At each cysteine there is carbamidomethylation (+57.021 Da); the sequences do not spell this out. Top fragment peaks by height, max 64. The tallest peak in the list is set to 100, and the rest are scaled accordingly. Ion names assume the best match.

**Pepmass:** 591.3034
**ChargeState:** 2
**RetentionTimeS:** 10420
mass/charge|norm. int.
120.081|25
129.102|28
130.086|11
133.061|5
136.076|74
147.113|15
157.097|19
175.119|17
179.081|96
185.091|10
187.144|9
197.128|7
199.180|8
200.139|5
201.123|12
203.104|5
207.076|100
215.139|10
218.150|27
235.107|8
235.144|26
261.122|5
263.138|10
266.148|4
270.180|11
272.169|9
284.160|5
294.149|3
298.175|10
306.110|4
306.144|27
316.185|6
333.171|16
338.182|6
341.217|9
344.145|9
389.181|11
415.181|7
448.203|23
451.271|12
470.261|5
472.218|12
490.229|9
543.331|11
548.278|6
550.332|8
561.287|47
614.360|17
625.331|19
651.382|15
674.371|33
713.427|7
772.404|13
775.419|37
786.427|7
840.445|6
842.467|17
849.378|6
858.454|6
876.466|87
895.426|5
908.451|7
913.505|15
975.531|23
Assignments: 147.113 y1+, 218.150 y2+, 448.203 y4+, 561.287 y5+, 674.371 y6+, 775.419 y7+, 876.466 y8+, 975.531 y9+, 207.076 b1+, 306.144 b2+, 129.102 y1-H2O+, 130.086 y1-NH3+, 200.139 y2-H2O+, 201.123 y2-NH3+, 858.454 y8-H2O+, 389.181 b3-H2O+, 490.229 b4-H2O+, 179.081 a1+, 185.091 int(TT-H2O), 187.144 int(TI-CO), 197.128 int(TI-H2O), 203.104 int(TT), 215.139 int(TI), 298.175 int(TTI-H2O), 316.185 int(TTI), 344.145 int(LDD), 415.181 int(LDDA), 136.076 Y immonium
Possible peptides:
1. (carb)-YVTTILDDAK: 99%
PTMs: carbamylation on the N-terminus; Theoretical neutral mass: 1180.5976 Da; Mass error: -4.5 ppm; Neutral mass: 1180.592 Da

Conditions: Material from Homo sapiens was analysed. Recorded for this sample: run type: fraction series; strain: HEK293; material: cells; dose: 250 µg peptide; fraction: 01. Proteins were cut into peptides with trypsin. Fragmentation method: HCD.